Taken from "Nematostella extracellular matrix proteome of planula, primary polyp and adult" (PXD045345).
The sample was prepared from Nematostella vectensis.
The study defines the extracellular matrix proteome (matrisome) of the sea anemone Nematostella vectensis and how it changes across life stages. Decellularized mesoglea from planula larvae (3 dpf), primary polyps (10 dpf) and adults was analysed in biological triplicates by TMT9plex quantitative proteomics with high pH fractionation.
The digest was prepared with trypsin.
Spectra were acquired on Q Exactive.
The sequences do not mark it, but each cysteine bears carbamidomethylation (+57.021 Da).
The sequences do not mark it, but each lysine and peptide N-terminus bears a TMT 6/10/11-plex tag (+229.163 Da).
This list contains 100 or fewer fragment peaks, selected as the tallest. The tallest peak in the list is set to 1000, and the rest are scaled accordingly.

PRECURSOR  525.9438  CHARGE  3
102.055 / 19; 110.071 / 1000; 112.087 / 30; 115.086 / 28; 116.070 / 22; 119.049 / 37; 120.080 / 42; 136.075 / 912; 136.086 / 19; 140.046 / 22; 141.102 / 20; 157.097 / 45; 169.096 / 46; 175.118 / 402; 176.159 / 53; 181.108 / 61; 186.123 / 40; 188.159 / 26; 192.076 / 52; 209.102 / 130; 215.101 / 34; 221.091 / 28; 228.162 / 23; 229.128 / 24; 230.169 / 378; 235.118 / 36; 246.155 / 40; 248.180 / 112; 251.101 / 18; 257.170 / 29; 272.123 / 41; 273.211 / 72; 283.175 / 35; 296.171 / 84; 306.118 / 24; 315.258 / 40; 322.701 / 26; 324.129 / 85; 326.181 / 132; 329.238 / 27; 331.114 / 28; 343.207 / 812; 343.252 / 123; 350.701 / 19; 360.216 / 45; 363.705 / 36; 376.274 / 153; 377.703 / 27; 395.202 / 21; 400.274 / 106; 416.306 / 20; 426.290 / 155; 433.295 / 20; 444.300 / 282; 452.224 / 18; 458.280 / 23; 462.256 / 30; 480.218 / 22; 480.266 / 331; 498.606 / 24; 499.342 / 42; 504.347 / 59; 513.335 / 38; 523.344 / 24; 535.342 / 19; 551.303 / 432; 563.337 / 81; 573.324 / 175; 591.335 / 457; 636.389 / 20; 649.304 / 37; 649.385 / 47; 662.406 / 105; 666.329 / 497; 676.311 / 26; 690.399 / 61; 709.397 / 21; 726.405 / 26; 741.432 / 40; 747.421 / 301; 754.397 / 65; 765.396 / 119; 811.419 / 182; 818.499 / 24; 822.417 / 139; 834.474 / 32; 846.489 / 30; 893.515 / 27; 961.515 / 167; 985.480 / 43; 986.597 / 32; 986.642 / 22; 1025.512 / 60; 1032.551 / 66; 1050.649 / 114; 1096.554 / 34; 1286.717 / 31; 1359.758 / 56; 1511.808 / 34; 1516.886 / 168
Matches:
1. LTM[+15.9949]YGVDAHPAR	0.99
Mods: oxidation on M3
Molecular formula: C66[13C]4H111N18[15N]O20S
Precursor error: +1.1 ppm
Share of listed intensity explained: 78%
Protein: FERM domain-containing protein (NEMVEDRAFT_v1g21807, A7SJJ3)
Protein's organism: Nematostella vectensis
Observed mass: 1574.810 Da
Stretches of unproven order: none
Peaks accounted for:
175.118,y1
246.155,y2
343.207,y3
480.266,y4
551.303,y5
666.329,y6
765.396,y7
822.417,y8
985.480,y9
343.252,b1
444.300,b2
591.335,b3
754.397,b4
811.419,b5
1025.512,b7
1096.554,b8
229.128,y2-NH3
326.181,y3-NH3
462.256,y4-H2O
649.304,y6-NH3
426.290,b2-H2O
573.324,b3-H2O
690.399,b4-CH4SO
747.421,b5-CH4SO
846.489,b6-CH4SO
961.515,b7-CH4SO
1032.551,b8-CH4SO
315.258,a1
416.306,a2
563.337,a3
726.405,a4
141.102,internal PA-CO
157.097,internal GV
169.096,internal PA
181.108,internal AH-CO
209.102,internal AH
215.101,internal VD
221.091,internal YG
235.118,internal HP
272.123,internal GVD
324.129,internal DAH
110.071,imm. H
112.087,imm. R-NH3
136.075,imm. Y
230.169,tag ion